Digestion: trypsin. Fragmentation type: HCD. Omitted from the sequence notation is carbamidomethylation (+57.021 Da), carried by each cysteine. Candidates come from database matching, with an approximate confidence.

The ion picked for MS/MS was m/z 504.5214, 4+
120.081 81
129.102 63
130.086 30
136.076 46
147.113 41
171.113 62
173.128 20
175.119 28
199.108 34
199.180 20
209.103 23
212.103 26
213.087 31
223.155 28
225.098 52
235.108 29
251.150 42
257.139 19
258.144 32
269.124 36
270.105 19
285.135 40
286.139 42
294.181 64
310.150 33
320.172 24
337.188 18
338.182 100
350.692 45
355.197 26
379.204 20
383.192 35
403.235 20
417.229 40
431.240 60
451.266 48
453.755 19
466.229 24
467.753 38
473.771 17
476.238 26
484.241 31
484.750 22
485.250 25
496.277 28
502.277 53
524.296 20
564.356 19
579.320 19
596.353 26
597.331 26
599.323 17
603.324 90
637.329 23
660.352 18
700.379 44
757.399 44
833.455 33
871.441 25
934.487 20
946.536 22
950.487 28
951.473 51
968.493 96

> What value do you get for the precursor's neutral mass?
2014.056 Da; that is (m/z − 1.00728) times 4.

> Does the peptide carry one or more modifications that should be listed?
Yes, it has deamidation on N3.

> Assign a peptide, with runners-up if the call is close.
TPN[+0.9840]GLILSHLPNGPTAHFK
How sure: very high

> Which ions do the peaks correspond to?
int LSH: 338.18
y9: 968.49
y5: 603.32
immonium F: 120.08
y2: 294.18
y1-H2O: 129.10
a2: 171.11
y3: 431.24
y4: 502.28
int SH: 225.10
y9-NH3: 951.47
int ILSH: 451.27
y6(2+): 350.69
y6: 700.38
y7: 757.40
int HL: 251.15
a3: 286.14
y1: 147.11
int HF: 285.14
b9(2+): 467.75
int PNG: 269.12
int PN[+0.9840]GL: 383.19
b2: 199.11
int TAH: 310.15
int PN[+0.9840]: 213.09
b5: 484.24
y1-NH3: 130.09
y9-H2O: 950.49
int PN[+0.9840]GLI: 496.28
int HL-CO: 223.16
y9-NH3(2+): 476.24
int PN: 212.10
y8: 871.44
y4-NH3: 485.25
b5-H2O: 466.23
int LSH-H2O: 320.17
int AH: 209.10
y9(2+): 484.75
y7(2+): 379.20
b10(2+): 524.30
int HF-CO: 257.14

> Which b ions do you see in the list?
b2, b5, b9 and b10.

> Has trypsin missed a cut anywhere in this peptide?
No missed cleavages.

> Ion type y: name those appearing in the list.
y1, y2, y3, y4, y5, y6, y7, y8 and y9.